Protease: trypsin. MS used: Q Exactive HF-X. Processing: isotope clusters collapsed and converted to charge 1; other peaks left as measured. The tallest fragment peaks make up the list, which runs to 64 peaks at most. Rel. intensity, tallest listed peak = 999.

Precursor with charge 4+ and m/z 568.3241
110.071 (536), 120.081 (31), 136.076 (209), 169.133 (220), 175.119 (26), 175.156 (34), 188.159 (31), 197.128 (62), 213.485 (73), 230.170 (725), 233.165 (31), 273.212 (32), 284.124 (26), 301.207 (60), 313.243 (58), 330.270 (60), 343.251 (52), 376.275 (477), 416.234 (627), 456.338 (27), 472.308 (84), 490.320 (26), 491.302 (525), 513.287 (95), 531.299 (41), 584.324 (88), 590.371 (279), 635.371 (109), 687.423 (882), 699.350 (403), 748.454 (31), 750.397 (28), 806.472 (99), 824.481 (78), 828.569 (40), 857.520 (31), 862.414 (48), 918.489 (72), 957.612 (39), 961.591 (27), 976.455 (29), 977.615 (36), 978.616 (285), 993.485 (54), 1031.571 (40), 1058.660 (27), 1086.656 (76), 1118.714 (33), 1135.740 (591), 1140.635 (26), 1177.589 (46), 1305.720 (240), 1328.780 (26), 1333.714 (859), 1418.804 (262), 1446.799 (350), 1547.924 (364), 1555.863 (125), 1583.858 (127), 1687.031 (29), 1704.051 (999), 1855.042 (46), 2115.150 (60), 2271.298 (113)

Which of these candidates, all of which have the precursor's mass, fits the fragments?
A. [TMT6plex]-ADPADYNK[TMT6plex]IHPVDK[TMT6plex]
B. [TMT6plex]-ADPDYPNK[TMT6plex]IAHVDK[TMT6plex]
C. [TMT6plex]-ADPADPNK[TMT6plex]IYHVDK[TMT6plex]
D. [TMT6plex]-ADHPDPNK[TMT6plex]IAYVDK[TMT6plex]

A - [TMT6plex]-ADPADYNK[TMT6plex]IHPVDK[TMT6plex]. b and y ions with a match: 16 for A, 7 for B, 9 for C and 11 for D.

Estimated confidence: very strong, 99%
Interpreted peaks:
110.071 → Imm-H
136.076 → Imm-Y
169.133 → internal PV-28
197.128 → internal PV
230.170 → tag ion
273.212 → a1
284.124 → internal DPA
301.207 → b1
376.275 → y1
416.234 → b2
472.308 → internal NK[TMT6plex]
491.302 → y2
513.287 → b3
584.324 → b4
590.371 → y3
635.371 → internal YNK[TMT6plex]
687.423 → y4
699.350 → b5
748.454 → internal YNK[TMT6plex]I
750.397 → internal DYNK[TMT6plex]
806.472 → y5-18
824.481 → y5
862.414 → b6
918.489 → internal PADYNK[TMT6plex]
976.455 → b7
1305.720 → a8
1333.714 → b8
1418.804 → a9
1446.799 → b9
1555.863 → a10
1583.858 → b10
1855.042 → y12